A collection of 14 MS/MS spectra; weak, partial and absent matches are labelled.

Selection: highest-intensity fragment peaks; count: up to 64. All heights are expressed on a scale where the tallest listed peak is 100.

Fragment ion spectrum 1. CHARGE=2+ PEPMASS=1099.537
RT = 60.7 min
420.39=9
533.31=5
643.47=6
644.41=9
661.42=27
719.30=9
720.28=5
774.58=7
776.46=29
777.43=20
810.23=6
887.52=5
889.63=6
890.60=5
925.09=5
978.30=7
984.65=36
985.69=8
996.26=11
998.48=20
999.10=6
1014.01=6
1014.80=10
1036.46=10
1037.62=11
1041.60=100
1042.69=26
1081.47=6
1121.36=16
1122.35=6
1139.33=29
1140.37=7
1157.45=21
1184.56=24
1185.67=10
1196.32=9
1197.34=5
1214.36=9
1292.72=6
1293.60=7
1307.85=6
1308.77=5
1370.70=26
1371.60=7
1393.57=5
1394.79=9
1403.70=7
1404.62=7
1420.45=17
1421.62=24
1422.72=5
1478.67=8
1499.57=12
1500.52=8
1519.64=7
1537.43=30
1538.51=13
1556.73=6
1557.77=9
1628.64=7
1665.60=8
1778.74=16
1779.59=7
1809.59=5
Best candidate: TTFGYEEWE(me)GPLIQISGEK
Posterior probability: 0.90
Modifications: methylation on E9
Matched intensity: 67%
Bonds covered: 13 of 18
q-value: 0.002
Identified fragments: 420.39 -> y4, 533.31 -> y5, 643.47 -> y6-H2O, 644.41 -> y6-NH3, 661.42 -> y6, 774.58 -> y7, 810.23 -> b7-H2O, 887.52 -> y8, 925.09 -> y16++, 984.65 -> y9, 985.69 -> y9 iso1, 996.26 -> b8-H2O, 998.48 -> y17++, 1041.60 -> y10, 1042.69 -> y10 iso1, 1139.33 -> b9-H2O, 1140.37 -> b9-H2O iso1, 1157.45 -> b9, 1184.56 -> y11, 1185.67 -> y11 iso1, 1196.32 -> b10-H2O, 1197.34 -> b10-H2O iso1, 1214.36 -> b10, 1293.60 -> b11-H2O, 1370.70 -> y12, 1371.60 -> y12 iso1, 1499.57 -> y13, 1500.52 -> y13 iso1, 1519.64 -> b13-H2O, 1537.43 -> b13, 1538.51 -> b13 iso1, 1628.64 -> y14, 1665.60 -> b14, 1778.74 -> b15, 1779.59 -> b15 iso1

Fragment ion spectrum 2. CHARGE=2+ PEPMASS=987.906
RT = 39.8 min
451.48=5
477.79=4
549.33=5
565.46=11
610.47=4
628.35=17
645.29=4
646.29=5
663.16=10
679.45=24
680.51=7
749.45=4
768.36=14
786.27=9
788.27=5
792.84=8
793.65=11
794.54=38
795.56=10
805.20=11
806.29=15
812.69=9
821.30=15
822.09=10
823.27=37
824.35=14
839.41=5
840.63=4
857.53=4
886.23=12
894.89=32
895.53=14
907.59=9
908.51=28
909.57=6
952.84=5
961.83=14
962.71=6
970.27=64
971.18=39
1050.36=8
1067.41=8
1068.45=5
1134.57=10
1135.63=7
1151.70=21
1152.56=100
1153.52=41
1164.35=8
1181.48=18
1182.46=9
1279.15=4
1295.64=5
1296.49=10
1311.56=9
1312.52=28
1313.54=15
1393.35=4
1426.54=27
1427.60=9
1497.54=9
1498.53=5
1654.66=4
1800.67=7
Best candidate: ADFGSANC(cam)PFNN(deam)NNFER
Posterior probability: 0.65
Next best: ADFGSANC(cam)PFN(deam)NNNFER (prob. 0.25)
Too few site-determining ions to place the modification firmly.
Identified fragments, taking the likeliest candidate: 451.48 -> y3, 549.33 -> b6, 565.46 -> y4, 645.29 -> b7-H2O, 646.29 -> b7-NH3, 663.16 -> b7, 679.45 -> y5, 680.51 -> y5 iso1, 749.45 -> y12++, 792.84 -> y13++, 794.54 -> y6, 795.56 -> y6 iso1, 805.20 -> b8-H2O, 806.29 -> b8-NH3, 821.30 -> y14++, 823.27 -> b8, 824.35 -> b8 iso1, 894.89 -> y15++, 908.51 -> y7, 909.57 -> y7 iso1, 1050.36 -> b10-NH3, 1067.41 -> b10, 1068.45 -> b10 iso1, 1134.57 -> y9-H2O, 1152.56 -> y9, 1153.52 -> y9 iso1, 1164.35 -> b11-NH3, 1181.48 -> b11, 1182.46 -> b11 iso1, 1295.64 -> y10-NH3, 1296.49 -> b12, 1312.52 -> y10, 1313.54 -> y10 iso1, 1426.54 -> y11, 1427.60 -> y11 iso1, 1497.54 -> y12, 1498.53 -> y12 iso1, 1654.66 -> b15-NH3, 1800.67 -> b16

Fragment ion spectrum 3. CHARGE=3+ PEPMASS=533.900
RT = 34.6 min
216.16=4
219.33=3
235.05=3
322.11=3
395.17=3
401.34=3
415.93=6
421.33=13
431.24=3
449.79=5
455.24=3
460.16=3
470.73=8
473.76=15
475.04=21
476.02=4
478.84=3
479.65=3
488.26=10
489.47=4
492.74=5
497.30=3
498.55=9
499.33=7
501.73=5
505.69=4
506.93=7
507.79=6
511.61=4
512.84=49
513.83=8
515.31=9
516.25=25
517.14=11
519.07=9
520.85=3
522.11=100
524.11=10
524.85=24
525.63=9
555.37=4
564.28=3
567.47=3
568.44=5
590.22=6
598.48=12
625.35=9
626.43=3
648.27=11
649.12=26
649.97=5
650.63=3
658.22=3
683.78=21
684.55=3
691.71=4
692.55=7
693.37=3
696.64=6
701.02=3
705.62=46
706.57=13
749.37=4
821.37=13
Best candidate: NTAWNN(deam)GDTGFVM(ox)R
Posterior probability: 0.60
Next best: NTAWN(deam)NGDTGFVM(ox)R (prob. 0.15)
Too few site-determining ions to place the modification firmly.
Identified fragments, taking the likeliest candidate: 216.16 -> b2, 322.11 -> y2, 421.33 -> y3 or y7++, 449.79 -> y8++, 455.24 -> b4-H2O, 488.26 -> b9++, 564.28 -> y10++, 568.44 -> y4, 625.35 -> y5, 626.43 -> y5 iso1, 648.27 -> y11-H2O++, 683.78 -> y12-H2O++

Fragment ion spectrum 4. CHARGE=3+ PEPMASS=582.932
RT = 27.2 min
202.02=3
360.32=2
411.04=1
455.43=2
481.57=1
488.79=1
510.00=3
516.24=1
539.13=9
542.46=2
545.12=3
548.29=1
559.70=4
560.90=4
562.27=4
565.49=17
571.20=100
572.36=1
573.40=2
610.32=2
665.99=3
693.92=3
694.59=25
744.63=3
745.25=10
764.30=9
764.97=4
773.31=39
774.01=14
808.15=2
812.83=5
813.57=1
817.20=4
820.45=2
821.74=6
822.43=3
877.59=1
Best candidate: NSGTGC(cam)GHVGPINC(cam)FR(me)
Posterior probability: 0.85
Modifications: carbamidomethylation on C6, carbamidomethylation on C14 and methylation on R16
Matched intensity: 35%
Bonds covered: 5 of 15
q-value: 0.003
Identified fragments: 202.02 -> b2, 539.13 -> y15-H2O+++, 545.12 -> y15+++, 665.99 -> y11++, 694.59 -> y12++, 745.25 -> y13++, 764.30 -> y14-H2O++, 773.31 -> y14++, 817.20 -> y15++

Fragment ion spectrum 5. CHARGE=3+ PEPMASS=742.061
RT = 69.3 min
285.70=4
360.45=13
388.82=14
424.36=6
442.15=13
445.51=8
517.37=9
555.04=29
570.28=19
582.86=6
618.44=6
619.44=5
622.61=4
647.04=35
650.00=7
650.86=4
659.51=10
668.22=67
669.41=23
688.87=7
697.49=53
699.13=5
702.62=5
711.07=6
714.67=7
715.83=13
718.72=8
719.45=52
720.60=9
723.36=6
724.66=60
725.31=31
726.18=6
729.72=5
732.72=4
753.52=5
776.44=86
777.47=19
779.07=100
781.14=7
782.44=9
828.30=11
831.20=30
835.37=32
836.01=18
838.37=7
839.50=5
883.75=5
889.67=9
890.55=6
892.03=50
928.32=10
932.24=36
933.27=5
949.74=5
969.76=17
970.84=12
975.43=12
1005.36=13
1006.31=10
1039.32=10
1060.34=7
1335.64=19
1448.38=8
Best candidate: (fo)-LANDLLYTGAQFLGPYALQK
Posterior probability: 0.85
Modifications: formylation on the N-terminus
Matched intensity: 73%
Bonds covered: 13 of 19
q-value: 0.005
Identified fragments: 360.45 -> y6++, 388.82 -> y7++, 442.15 -> b4, 445.51 -> y8++, 555.04 -> b5, 582.86 -> y10++, 618.44 -> y11++, 647.04 -> y12++, 659.51 -> b12-H2O++, 668.22 -> b6 or b12++, 697.49 -> y13++, 715.83 -> b13-H2O++, 719.45 -> y6, 720.60 -> y6 iso1, 724.66 -> b13++, 753.52 -> b14++, 776.44 -> y7, 777.47 -> y7 iso1, 779.07 -> y14++, 831.20 -> b7, 835.37 -> y15++, 889.67 -> y8, 890.55 -> y8 iso1, 892.03 -> y16++, 932.24 -> b8, 933.27 -> b8 iso1, 949.74 -> y17++, 975.43 -> b18++, 1039.32 -> b19++, 1060.34 -> b10, 1335.64 -> b12

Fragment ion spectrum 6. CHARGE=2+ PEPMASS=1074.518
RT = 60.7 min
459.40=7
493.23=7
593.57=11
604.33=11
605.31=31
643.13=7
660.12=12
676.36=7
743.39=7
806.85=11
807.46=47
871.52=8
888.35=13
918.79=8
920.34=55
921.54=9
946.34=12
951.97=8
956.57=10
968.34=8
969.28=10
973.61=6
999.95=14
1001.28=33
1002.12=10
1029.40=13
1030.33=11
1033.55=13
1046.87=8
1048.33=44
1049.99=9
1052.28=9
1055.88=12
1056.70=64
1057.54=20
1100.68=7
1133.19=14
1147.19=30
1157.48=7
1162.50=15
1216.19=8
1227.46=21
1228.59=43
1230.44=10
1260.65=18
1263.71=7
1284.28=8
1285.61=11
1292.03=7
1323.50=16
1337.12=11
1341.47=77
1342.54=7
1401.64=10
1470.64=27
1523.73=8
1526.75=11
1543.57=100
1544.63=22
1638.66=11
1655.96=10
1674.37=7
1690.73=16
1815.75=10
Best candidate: ITQ(deam)NFPGEINLIENAC(cam)NSL
Posterior probability: 0.55
Next best: ITQN(deam)FPGEINLIENAC(cam)NSL (prob. 0.40)
Too few site-determining ions to place the modification firmly.
Identified fragments, taking the likeliest candidate: 493.23 -> y4, 605.31 -> b5, 660.12 -> y6-H2O, 807.46 -> y7, 871.52 -> b8-NH3, 888.35 -> b8, 920.34 -> y8, 973.61 -> a9, 1001.28 -> b9, 1002.12 -> b9 iso1, 1033.55 -> y9, 1147.19 -> y10, 1228.59 -> b11, 1260.65 -> y11, 1323.50 -> b12-H2O, 1341.47 -> b12, 1342.54 -> b12 iso1, 1470.64 -> b13, 1543.57 -> y14, 1544.63 -> y14 iso1, 1638.66 -> b15-NH3, 1655.96 -> b15, 1690.73 -> y15, 1815.75 -> b16

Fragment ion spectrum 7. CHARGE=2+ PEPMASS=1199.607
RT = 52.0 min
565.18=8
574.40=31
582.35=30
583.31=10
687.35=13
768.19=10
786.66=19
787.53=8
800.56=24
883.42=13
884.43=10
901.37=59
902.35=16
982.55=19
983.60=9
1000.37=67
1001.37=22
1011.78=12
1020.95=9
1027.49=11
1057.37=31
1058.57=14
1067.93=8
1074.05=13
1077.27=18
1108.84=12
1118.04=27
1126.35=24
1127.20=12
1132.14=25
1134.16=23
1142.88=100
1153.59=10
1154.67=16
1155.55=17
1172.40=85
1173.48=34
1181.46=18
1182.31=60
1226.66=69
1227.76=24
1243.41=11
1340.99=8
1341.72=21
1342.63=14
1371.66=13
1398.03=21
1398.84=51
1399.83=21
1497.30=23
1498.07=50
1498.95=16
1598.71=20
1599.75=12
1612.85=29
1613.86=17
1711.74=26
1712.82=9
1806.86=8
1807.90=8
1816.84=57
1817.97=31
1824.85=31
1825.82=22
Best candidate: GGHNTDGFDVGN(deam)AQNILISGAIVK
Posterior probability: 0.98
Modifications: deamidation on N12
Matched intensity: 77%
Bonds covered: 13 of 23
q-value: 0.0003
Identified fragments: 565.18 -> b6-NH3, 574.40 -> y6, 582.35 -> b6, 583.31 -> b6 iso1, 687.35 -> y7, 768.19 -> b8-H2O, 800.56 -> y8, 883.42 -> b9-H2O, 901.37 -> b9, 902.35 -> b9 iso1, 982.55 -> b10-H2O, 983.60 -> b10-H2O iso1, 1000.37 -> b10, 1001.37 -> b10 iso1, 1027.49 -> y10, 1057.37 -> b11, 1058.57 -> b11 iso1, 1067.93 -> b22-H2O++, 1074.05 -> y21++, 1142.88 -> y22++, 1155.55 -> y11, 1172.40 -> b12, 1173.48 -> b12 iso1, 1226.66 -> y12, 1227.76 -> y12 iso1, 1243.41 -> b13, 1341.72 -> y13, 1342.63 -> y13 iso1, 1371.66 -> b14, 1398.84 -> y14, 1399.83 -> y14 iso1, 1498.07 -> y15, 1498.95 -> y15 iso1, 1598.71 -> b16, 1599.75 -> b16 iso1, 1612.85 -> y16, 1613.86 -> y16 iso1, 1711.74 -> b17, 1712.82 -> b17 iso1, 1806.86 -> b18-H2O, 1807.90 -> b18-H2O iso1, 1816.84 -> y18, 1817.97 -> y18 iso1, 1824.85 -> b18, 1825.82 -> b18 iso1

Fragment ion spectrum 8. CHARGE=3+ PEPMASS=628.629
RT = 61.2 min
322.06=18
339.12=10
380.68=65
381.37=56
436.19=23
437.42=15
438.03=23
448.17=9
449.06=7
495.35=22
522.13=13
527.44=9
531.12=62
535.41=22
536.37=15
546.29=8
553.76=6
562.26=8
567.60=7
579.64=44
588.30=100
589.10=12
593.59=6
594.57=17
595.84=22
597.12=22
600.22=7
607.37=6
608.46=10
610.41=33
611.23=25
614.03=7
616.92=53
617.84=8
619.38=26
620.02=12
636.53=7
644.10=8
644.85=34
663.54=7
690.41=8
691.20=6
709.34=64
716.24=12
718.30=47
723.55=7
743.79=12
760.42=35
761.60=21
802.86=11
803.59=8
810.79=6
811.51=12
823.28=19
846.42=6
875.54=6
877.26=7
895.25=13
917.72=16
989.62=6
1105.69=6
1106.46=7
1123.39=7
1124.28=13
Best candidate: FDWFLN(deam)ADNPQVNFR
Posterior probability: 0.55
Next best: FDWFLNADN(deam)PQVNFR (prob. 0.30)
Too few site-determining ions to place the modification firmly.
Identified fragments, taking the likeliest candidate: 322.06 -> y2, 380.68 -> y6++, 436.19 -> y3, 438.03 -> y7++, 448.17 -> b7++, 495.35 -> y8++, 531.12 -> y9++, 535.41 -> y4, 553.76 -> b9-H2O++, 588.30 -> y10++, 644.85 -> y11++, 663.54 -> y5, 709.34 -> b5, 718.30 -> y12++, 760.42 -> y6, 761.60 -> y6 iso1, 811.51 -> y13++, 846.42 -> b14-H2O++, 895.25 -> b7, 989.62 -> y8, 1106.46 -> b9-H2O, 1124.28 -> b9

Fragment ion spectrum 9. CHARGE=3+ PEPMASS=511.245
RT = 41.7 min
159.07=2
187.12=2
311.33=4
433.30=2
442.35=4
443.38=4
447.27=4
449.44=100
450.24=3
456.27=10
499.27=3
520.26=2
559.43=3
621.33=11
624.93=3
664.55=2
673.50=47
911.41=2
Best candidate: DAPMFHIVTN(deam)GNSK
Posterior probability: 0.70
Next best: DAPMFHIVTNGN(deam)SK (prob. 0.15)
Too few site-determining ions to place the modification firmly.
Identified fragments, taking the likeliest candidate: 159.07 -> a2, 187.12 -> b2, 311.33 -> y6++, 447.27 -> b8-H2O++, 449.44 -> y12+++, 456.27 -> b8++, 520.26 -> y5, 559.43 -> y10++, 621.33 -> y6, 624.93 -> y11++, 664.55 -> y12-H2O++, 673.50 -> y12++, 911.41 -> b8

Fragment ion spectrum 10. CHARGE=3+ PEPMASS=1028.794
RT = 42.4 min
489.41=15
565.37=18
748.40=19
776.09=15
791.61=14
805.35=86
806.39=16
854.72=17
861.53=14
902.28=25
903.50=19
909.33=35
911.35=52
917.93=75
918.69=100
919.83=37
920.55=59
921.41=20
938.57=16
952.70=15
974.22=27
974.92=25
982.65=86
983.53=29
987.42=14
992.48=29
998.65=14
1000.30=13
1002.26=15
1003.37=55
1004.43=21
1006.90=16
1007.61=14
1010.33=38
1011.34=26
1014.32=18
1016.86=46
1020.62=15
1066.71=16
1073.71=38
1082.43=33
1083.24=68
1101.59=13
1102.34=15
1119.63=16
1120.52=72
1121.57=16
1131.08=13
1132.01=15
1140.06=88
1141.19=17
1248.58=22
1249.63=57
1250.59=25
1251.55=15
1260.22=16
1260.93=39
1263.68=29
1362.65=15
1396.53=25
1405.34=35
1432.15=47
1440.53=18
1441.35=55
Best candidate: AHLNEPEFYM(diox)QC(cam)GNIEVTNGGSDTLAGK
Posterior probability: 0.85
Modifications: dioxidation on M10 and carbamidomethylation on C12
Matched intensity: 28%
Bonds covered: 11 of 27
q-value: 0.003
Taxon: Verticillium longisporum
Identified fragments: 489.41 -> y5, 565.37 -> b5, 748.40 -> y8, 805.35 -> y9, 806.39 -> y9 iso1, 911.35 -> y18++, 918.69 -> b15++, 938.57 -> b8, 992.48 -> y19++, 1020.62 -> y11, 1101.59 -> b9 or y12-H2O, 1119.63 -> y12, 1248.58 -> y13, 1260.93 -> y23++, 1432.15 -> b26-H2O++, 1441.35 -> b26++

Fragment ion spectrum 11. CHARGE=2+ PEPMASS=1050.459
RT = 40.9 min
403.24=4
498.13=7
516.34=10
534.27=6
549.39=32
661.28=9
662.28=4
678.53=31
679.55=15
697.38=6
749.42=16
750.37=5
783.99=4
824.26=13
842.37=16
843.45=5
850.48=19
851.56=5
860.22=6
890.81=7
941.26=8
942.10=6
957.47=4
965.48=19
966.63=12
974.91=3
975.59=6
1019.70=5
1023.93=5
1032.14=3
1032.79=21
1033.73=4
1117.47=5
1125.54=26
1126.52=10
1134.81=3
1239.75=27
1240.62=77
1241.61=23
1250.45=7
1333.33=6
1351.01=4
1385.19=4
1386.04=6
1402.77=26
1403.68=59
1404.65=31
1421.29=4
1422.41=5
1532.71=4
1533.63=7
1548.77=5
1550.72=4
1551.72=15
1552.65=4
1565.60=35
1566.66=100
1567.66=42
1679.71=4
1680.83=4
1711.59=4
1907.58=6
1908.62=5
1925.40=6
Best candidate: FATTIYYN(deam)C(cam)DTAEC(cam)TLR
Posterior probability: 0.98
Modifications: deamidation on N8, carbamidomethylation on C9 and carbamidomethylation on C14
Matched intensity: 73%
Bonds covered: 11 of 16
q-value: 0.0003
Identified fragments: 403.24 -> b4-H2O, 516.34 -> b5-H2O, 534.27 -> b5, 549.39 -> y4, 661.28 -> y5-NH3, 662.28 -> y5-NH3 iso1, 678.53 -> y5, 679.55 -> y5 iso1, 697.38 -> b6, 749.42 -> y6, 750.37 -> y6 iso1, 783.99 -> y12++, 842.37 -> b7-H2O, 850.48 -> y7, 851.56 -> y7 iso1, 957.47 -> b8-H2O, 965.48 -> y8, 966.63 -> y8 iso1, 975.59 -> b8, 1117.47 -> b9-H2O, 1125.54 -> y9, 1126.52 -> y9 iso1, 1240.62 -> y10, 1241.61 -> y10 iso1, 1250.45 -> b10, 1403.68 -> y11, 1404.65 -> y11 iso1, 1533.63 -> b13-H2O, 1548.77 -> y12-H2O, 1551.72 -> b13, 1552.65 -> b13 iso1, 1566.66 -> y12, 1567.66 -> y12 iso1, 1679.71 -> y13, 1680.83 -> y13 iso1, 1711.59 -> b14

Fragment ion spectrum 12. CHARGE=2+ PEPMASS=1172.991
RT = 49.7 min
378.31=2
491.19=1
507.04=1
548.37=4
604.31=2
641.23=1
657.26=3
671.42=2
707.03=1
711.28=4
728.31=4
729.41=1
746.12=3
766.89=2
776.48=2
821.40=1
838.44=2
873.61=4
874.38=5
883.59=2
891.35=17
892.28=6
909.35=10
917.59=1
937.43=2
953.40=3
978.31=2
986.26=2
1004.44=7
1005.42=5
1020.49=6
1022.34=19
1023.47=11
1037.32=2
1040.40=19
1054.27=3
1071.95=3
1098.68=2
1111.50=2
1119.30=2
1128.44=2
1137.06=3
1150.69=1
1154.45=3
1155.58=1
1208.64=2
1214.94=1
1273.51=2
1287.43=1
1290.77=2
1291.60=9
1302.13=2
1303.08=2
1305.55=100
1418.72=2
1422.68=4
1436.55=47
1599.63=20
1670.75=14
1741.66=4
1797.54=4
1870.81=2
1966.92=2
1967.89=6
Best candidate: SDGTNEAAYMPGMEDLDGIGC(pam)K
Posterior probability: 0.75
Identified fragments: 491.19 -> y4, 548.37 -> y5, 604.31 -> b6, 657.26 -> b7-H2O, 728.31 -> b8-H2O, 746.12 -> b8, 874.38 -> y8-NH3, 891.35 -> y8 or b9-H2O, 909.35 -> b9, 1020.49 -> y9, 1022.34 -> b10-H2O, 1040.40 -> b10, 1071.95 -> y20++, 1208.64 -> y11, 1305.55 -> y12, 1436.55 -> y13, 1599.63 -> y14, 1670.75 -> y15, 1741.66 -> y16, 1797.54 -> b17, 1870.81 -> y17

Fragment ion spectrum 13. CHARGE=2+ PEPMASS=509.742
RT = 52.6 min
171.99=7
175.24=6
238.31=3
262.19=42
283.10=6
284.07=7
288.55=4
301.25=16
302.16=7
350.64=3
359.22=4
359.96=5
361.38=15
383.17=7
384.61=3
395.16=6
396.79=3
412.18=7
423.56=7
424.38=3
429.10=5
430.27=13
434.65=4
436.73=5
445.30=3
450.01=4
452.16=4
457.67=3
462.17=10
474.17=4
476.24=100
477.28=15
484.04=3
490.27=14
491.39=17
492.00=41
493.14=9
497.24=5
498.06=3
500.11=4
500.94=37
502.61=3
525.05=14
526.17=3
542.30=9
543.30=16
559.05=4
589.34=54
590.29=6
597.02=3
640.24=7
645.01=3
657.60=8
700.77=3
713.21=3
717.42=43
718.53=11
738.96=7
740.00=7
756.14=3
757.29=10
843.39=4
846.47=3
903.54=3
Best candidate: N(deam)GEQLDVSR
Posterior probability: 0.98
Modifications: deamidation on N1
Matched intensity: 59%
Bonds covered: 8 of 8
Identified fragments: 175.24 -> y1, 262.19 -> y2, 284.07 -> b3-H2O, 302.16 -> b3, 359.22 -> y6++, 361.38 -> y3, 412.18 -> b4-H2O, 430.27 -> b4, 476.24 -> y4, 477.28 -> y4 iso1, 500.94 -> precursor-H2O++, 543.30 -> b5, 589.34 -> y5, 590.29 -> y5 iso1, 640.24 -> b6-H2O, 717.42 -> y6, 718.53 -> y6 iso1, 757.29 -> b7, 846.47 -> y7, 903.54 -> y8

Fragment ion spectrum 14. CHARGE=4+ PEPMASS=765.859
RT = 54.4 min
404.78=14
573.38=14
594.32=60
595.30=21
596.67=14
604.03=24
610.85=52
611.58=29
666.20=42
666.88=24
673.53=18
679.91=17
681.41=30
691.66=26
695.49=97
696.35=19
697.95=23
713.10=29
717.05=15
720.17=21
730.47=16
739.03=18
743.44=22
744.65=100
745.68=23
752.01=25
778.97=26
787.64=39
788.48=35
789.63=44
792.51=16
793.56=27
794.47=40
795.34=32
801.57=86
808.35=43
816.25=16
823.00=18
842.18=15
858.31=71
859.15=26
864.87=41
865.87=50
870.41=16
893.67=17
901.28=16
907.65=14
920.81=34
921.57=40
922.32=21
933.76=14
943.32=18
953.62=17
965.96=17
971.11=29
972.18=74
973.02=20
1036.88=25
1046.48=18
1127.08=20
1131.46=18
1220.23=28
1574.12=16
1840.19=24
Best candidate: not identified

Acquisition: Taxonomy: Verticillium longisporum. Supernatant proteins precipitated with TCA/acetone, separated by 12% SDS-PAGE, lanes cut into ten slices, in-gel trypsin digestion; C18 PepMap nano-LC with LTQ Velos Pro MS/MS; Proteome Discoverer Sequest/Mascot search, spectral counting. Experimental condition: strain: Vl43; material: culture supernatant (exoproteome); medium: simulated xylem medium; time: 4 days in test medium after 4 days pre-culture. Proteolysis: trypsin. The instrument in this experiment was LTQ Orbitrap Velos; ions were fragmented by CID. Fragment masses are of low resolution, good to about 0.5 m/z.